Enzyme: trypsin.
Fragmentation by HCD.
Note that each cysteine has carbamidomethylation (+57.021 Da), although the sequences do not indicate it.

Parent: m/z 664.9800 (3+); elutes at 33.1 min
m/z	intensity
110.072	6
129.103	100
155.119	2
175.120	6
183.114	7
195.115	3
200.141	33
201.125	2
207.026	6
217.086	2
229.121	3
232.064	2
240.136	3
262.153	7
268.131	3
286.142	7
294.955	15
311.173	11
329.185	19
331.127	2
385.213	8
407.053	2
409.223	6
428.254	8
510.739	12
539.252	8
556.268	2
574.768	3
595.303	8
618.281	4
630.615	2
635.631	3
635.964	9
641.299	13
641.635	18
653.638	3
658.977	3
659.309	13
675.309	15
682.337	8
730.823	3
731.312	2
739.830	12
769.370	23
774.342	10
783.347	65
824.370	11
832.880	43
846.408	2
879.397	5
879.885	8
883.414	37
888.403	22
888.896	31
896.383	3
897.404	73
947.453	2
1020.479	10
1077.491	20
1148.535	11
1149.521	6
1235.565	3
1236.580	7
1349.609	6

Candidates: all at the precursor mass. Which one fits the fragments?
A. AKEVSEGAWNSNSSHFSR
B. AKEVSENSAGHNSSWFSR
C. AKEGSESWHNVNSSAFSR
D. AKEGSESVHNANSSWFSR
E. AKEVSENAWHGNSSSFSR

Answer: B

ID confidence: 99%
Labelled peaks: 175.120 (y1) | 262.153 (y2) | 409.223 (y3) | 595.303 (y4) | 682.337 (y5) | 769.370 (y6) | 883.414 (y7) | 1020.479 (y8) | 510.739 (y8²⁺) | 1077.491 (y9) | 539.252 (y9²⁺) | 1148.535 (y10) | 574.768 (y10²⁺) | 1235.565 (y11) | 618.281 (y11²⁺) | 1349.609 (y12) | 675.309 (y12²⁺) | 739.830 (y13²⁺) | 783.347 (y14²⁺) | 832.880 (y15²⁺) | 897.404 (y16²⁺) | 641.299 (y17³⁺) | 200.141 (b2) | 329.185 (b3) | 428.254 (b4) | 730.823 (y13-H2O²⁺) | 731.312 (y13-NH3²⁺) | 774.342 (y14-H2O²⁺) | 824.370 (y15-NH3²⁺) | 888.403 (y16-H2O²⁺) | 888.896 (y16-NH3²⁺) | 183.114 (b2-NH3) | 311.173 (b3-H2O) | 658.977 (prec-H2O³⁺) | 659.309 (prec-NH3³⁺) | 201.125 (EV-CO internal) | 217.086 (SE internal) | 229.121 (EV internal) | 331.127 (SEN internal) | 110.072 (H immonium) | 641.635 (y17³⁺ isotope)